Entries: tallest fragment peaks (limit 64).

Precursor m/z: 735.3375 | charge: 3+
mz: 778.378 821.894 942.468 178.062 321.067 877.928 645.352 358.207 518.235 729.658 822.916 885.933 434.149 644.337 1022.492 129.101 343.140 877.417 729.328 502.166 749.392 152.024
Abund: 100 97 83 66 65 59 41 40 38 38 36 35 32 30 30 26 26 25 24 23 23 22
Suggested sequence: C[+57.0215]C[+57.0215]LQSPSRPVDC[+57.0215]ILC[+57.0215]PNK
P(correct): 90%
Modified residues: carbamidomethylation on C1, carbamidomethylation on C2, carbamidomethylation on C12 and carbamidomethylation on C15
Elemental formula: C89H150N28O29S4
Mass error: -4.5 ppm
Explained intensity: 66%
Bond coverage: 7 of 17
Protein: Bromodomain and PHD finger-containing protein 3 (BRPF3, Q9ULD4)
Stretches of unproven order: P6-L14, P16-K18
Ion assignments:
y13++: 778.378
y14++: 821.894
y16++: 942.468
b2: 321.067
y3: 358.207
y4: 518.235
precursor-NH3+++: 729.658
y15++: 885.933
b3: 434.149
y17++: 1022.492
y1-H2O: 129.101
y15-NH3++: 877.417
precursor-H2O+++: 729.328

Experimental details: Species sampled: Homo sapiens. The sample: strain: HCT116; material: cells, KAT7 immunoprecipitate; extract: anti-KAT7 immunoprecipitation. Proteins were subjected to digestion with trypsin. Recorded with HCD fragmentation (instrument: Orbitrap Exploris 480).